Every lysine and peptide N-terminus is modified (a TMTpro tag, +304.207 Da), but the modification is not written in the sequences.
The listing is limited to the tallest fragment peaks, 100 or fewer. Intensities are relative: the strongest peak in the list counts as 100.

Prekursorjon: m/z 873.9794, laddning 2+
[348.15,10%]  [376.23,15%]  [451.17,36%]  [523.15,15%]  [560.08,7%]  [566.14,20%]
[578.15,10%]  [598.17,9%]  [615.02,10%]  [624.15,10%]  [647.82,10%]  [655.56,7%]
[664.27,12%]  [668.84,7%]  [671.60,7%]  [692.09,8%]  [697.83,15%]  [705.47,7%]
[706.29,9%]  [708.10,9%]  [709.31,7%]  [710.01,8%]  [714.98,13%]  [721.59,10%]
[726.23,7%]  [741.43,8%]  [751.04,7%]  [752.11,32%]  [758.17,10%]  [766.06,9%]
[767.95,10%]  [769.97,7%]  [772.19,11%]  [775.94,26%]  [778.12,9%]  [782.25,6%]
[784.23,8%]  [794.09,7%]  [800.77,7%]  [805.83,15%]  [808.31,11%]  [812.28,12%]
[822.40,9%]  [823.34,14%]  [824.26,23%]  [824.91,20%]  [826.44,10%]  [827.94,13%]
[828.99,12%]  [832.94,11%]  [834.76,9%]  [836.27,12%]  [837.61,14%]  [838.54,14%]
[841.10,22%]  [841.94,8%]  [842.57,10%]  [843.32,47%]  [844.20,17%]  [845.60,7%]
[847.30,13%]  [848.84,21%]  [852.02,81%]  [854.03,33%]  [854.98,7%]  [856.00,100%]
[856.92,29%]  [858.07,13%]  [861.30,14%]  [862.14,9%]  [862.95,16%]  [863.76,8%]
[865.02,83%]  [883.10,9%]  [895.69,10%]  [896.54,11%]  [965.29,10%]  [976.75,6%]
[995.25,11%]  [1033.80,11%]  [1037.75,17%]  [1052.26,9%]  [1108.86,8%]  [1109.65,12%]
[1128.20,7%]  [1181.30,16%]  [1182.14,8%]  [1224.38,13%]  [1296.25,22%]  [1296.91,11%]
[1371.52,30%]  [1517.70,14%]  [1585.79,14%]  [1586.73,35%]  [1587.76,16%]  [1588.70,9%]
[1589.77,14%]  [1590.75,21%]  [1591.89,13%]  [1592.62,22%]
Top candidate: AFTQVNSEDK
How sure: 0.99
Molecular formula: C64[13C]14H125N15[15N]4O25
Theoretical neutral mass: 1745.9445 Da
From protein: Large ribosomal subunit protein eL8 (RPL7A, P62424)
Location: 203-212
Species: Homo sapiens
Observed mass: 1745.944 Da
Peptide ends: one end was not made by the enzyme
Order not fixed by the main ion series: V5-N6
Ions assigned:
451.17 y1+
566.14 y2+
782.25 y4+
995.25 y6+
1224.38 y8+
1371.52 y9+
376.23 b1+
523.15 b2+
624.15 b3+
752.11 b4+
965.29 b6+
1052.26 b7+
1181.30 b8+
1296.25 b9+
348.15 a1+
865.02 precursor-H2O++
1182.14 b8+ isotope

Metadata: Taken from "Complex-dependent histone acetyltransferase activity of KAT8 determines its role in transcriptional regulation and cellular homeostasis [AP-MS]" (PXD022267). The sample comes from Homo sapiens. Sample details: strain: THP-1; material: cells, anti-FLAG immunoprecipitate; treatment: anti-FLAG pull-down; mixed bait: parental, FLAG-KANSL2, FLAG-KANSL3, FLAG-KAT8. Digested with trypsin. Setup: Orbitrap Fusion Lumos, CID. Fragment m/z values are accurate only to about 0.5.